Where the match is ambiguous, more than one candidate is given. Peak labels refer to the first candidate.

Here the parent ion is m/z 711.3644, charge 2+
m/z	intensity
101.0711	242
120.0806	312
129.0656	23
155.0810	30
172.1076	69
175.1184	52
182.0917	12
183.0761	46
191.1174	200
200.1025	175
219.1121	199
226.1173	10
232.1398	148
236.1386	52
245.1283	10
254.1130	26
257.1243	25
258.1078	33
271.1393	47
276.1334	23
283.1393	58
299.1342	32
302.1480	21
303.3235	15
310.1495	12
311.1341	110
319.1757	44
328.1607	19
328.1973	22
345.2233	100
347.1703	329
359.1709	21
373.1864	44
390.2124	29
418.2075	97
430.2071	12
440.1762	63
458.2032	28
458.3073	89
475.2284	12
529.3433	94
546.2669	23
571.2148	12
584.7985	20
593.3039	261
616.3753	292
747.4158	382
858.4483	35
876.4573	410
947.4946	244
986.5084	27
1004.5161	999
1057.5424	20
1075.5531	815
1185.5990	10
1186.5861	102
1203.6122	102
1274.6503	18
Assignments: y10 1004.5161, y11 1075.5531, y8 876.4573, y7 747.4158, b3 347.1703, Imm-F 120.0806, y6 616.3753, y12-H2O^2+ 593.3039, y9 947.4946, Imm-Q 101.0711, a2 191.1174, b2 219.1121, internal-AQ 200.1025, y2 232.1398, y12 1203.6122, y12-NH3 1186.5861, y3 345.2233, b4 418.2075, y5 529.3433, y4 458.3073, internal-AQ-CO 172.1076, y1 175.1184, internal-AQA 271.1393, a3 319.1757, y8-H2O 858.4483, internal-GAE 258.1078, a4 390.2124, b5-NH3 458.2032, y10-H2O 986.5084, internal-QAG 257.1243, internal-AG 129.0656, b6 546.2669, y3-NH3 328.1973, y11-H2O 1057.5424, internal-AQAG 328.1607, y13 1274.6503, b5 475.2284, y12-H2O 1185.5990
Plausible peptides:
  FAQAGAEMSALLGR [99%]
Modified residues: none; Formula: C61H100N18O19S; Calculated monoisotopic mass: 1420.7133 Da; Precursor mass error: +0.7 ppm; Share of listed intensity explained: 91%; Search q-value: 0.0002; Protein: ATP synthase subunit beta (atpD, B9L7Y7); Order not shown by the fragments: none

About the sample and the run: Sample species: Nautilia sp. PV-1. Sample conditions: strain: PV-1; material: cells; genome: NZ_CP026530. Protease: trypsin. The instrument used was Q Exactive HF.